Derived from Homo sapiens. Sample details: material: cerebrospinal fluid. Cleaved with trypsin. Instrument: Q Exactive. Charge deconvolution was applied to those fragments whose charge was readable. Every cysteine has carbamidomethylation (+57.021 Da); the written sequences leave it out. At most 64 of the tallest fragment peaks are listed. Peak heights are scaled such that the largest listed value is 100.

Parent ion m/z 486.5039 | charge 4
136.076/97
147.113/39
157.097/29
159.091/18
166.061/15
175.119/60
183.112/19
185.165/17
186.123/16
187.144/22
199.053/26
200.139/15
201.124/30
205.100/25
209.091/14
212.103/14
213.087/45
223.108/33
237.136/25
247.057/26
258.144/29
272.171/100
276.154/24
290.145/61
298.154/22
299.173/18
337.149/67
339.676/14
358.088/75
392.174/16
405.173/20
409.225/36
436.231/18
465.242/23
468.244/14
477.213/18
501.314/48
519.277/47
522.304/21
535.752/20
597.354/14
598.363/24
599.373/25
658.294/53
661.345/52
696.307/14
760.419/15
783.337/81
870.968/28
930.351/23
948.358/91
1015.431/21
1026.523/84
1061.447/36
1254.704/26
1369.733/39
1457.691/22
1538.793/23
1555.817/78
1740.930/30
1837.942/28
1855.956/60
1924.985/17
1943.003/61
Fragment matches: 175.119 (y(1)), 272.171 (y(2)), 501.314 (y(4)), 661.345 (y(5)), 760.419 (y(6)), 1254.704 (y(10)), 1369.733 (y(11)), 1555.817 (y(12)), 519.277 (y(12)+++), 1740.930 (y(14)), 870.968 (y(14)++), 1855.956 (y(15)), 535.752 (b(9)++), 1538.793 (y(12)-NH3), 1837.942 (y(15)-H2O), 159.091 (imm(W))
Suggested sequence: SN(+0.98)GKWDRPQIVCTKPR, 0.95
Mods: deamidation on N2
Error: +1.1 ppm
Share of listed intensity explained: 30%
Source protein: Neurocan core protein (NCAN, O14594)
Position in protein: 1260-1275
Order not fixed by the main ion series: G3-K4, R7-Q9, T13-K14